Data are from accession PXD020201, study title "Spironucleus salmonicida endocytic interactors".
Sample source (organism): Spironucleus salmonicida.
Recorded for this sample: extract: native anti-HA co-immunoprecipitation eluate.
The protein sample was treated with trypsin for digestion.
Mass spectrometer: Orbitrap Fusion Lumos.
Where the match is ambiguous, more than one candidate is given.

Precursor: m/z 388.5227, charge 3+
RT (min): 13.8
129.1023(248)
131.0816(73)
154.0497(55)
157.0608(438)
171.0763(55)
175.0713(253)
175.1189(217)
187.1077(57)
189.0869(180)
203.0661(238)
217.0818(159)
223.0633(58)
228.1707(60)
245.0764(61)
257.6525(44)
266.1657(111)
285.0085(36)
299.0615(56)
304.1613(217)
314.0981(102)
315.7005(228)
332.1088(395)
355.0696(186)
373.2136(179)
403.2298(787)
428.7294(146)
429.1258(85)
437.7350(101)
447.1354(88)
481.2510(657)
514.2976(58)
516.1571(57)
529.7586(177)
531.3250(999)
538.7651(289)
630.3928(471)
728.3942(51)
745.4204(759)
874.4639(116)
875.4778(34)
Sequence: SDSEDVKVER
Match probability: 99%
Calculated monoisotopic mass: 1162.5466 Da
Explained intensity: 84%
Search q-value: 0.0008
Protein: Uncharacterized protein (SS50377_12223, V6LVT8)
Residues: 224-233
Observed mass: 1162.546 Da
Assignments: 175.1189: y1, 304.1613: y2, 403.2298: y3, 531.3250: y4, 266.1657: y4^2, 630.3928: y5, 315.7005: y5^2, 745.4204: y6, 373.2136: y6^2, 874.4639: y7, 437.7350: y7^2, 481.2510: y8^2, 538.7651: y9^2, 203.0661: b2, 514.2976: y4-NH3, 257.6525: y4-NH3^2, 728.3942: y6-NH3, 428.7294: y7-H2O^2, 529.7586: y9-H2O^2, 516.1571: b5-H2O, 175.0713: a2, 189.0869: int SE-CO, 217.0818: int SE, 228.1707: int VK, 245.0764: int ED, 314.0981: int DSE-H2O, 332.1088: int DSE, 447.1354: int DSED